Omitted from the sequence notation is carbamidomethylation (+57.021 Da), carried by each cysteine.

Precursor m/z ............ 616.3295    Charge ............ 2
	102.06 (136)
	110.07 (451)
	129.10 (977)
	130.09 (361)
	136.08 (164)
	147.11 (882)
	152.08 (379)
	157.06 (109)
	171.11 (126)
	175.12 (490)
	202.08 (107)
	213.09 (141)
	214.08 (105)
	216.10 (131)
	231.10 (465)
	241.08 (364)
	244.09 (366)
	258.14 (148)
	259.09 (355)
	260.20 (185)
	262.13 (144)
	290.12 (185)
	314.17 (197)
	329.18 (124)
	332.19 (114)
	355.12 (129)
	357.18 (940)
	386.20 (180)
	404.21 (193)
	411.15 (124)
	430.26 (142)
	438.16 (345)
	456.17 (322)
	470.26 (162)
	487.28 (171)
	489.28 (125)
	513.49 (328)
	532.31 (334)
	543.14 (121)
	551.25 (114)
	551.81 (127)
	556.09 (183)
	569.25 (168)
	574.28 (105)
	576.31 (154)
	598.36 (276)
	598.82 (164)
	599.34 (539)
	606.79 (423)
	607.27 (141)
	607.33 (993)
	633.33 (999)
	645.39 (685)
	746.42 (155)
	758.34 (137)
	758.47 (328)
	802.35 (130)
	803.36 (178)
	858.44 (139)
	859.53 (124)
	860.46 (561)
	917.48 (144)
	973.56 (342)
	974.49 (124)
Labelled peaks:
147.11	y1
404.21	y3
532.31	y4
645.39	y5
758.47	y6
859.53	y7
430.26	y7^2
973.56	y8
487.28	y8^2
551.81	y9^2
259.09	b2
129.10	y1-18
130.09	y1-17
258.14	y2-18
386.20	y3-18
241.08	b2-18
355.12	b3-18
456.17	b4-18
569.25	b5-18
102.06	a1
231.10	a2
607.33	precursor-18^2
329.18	internal NTL
Rank 1: EENTLLKQEK (0.99)
Modified residues: none | Protein: Unconventional myosin-Va (Myo5a, Q99104) | Species: Mus musculus | Measured neutral mass: 1230.644 Da

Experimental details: The sample material stems from Mus musculus. The sample: material: brain lysate; extract: RNA pulldown eluate (biotin elution). The digest was prepared with trypsin. Spectra from Q Exactive HF.